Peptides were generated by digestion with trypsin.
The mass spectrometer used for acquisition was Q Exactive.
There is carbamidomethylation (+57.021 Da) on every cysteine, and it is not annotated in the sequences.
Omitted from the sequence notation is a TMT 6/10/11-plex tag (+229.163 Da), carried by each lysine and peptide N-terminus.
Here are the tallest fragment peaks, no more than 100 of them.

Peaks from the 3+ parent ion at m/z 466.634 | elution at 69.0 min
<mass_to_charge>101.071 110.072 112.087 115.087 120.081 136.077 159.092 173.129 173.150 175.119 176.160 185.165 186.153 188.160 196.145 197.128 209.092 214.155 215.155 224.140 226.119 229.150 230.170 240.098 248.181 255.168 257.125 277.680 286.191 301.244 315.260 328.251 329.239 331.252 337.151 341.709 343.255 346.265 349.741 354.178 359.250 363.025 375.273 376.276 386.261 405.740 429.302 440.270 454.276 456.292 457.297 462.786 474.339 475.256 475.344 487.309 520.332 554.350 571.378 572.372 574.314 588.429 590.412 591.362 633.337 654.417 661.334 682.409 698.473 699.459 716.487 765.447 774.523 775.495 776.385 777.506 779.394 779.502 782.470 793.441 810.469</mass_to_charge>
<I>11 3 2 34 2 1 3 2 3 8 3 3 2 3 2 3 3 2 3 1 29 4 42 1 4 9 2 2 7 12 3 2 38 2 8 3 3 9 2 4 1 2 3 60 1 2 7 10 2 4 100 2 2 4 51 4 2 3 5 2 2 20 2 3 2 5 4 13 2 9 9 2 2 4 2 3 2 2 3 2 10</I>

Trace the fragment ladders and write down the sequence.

Since the precursor at m/z 466.634 has charge 3+, its neutral mass is 1396.880 Da.

y ions read from the C-terminal end; the starting point is water plus a proton (19.018):
y1 376.276: +357.258 = K(+229.16)
y2 475.344: +99.068 = V
y3 588.429: +113.085 = L/I
y4 716.487: +128.058 = Q
Gap from the last y ion to MH+: 681.40 = a stretch of undetermined residues

b ions: N-terminus first, starting mass one proton (1.007):
b1 329.239: +328.232 = V with the terminal +229.16
b2 457.297: +128.058 = Q
b3 554.350: +97.053 = P
b4 682.409: +128.059 = Q
b5 810.469: +128.060 = Q
The last b ion falls 569.41 short of MH+ minus water, which corresponds to a stretch of undetermined residues

Assigned peptide VQPQQLVK, theoretical mass 1396.881 Da. The steps do not tell L from I, so the letters chosen there are not shown by the ladders.

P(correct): 0.99
Annotated peaks: 376.28 [y1] | 475.34 [y2] | 588.43 [y3] | 716.49 [y4] | 329.24 [b1] | 457.30 [b2] | 554.35 [b3] | 682.41 [b4] | 810.47 [b5] | 359.25 [y1-17] | 698.47 [y4-18] | 699.46 [y4-17] | 462.79 [y6-17(2+)] | 440.27 [b2-17] | 793.44 [b5-17] | 301.24 [a1] | 429.30 [a2] | 654.42 [a4] | 782.47 [a5] | 226.12 [int. QP] | 257.13 [int. QQ] | 354.18 [int. QPQ] | 101.07 [immonium Q] | 230.17 [whole tag]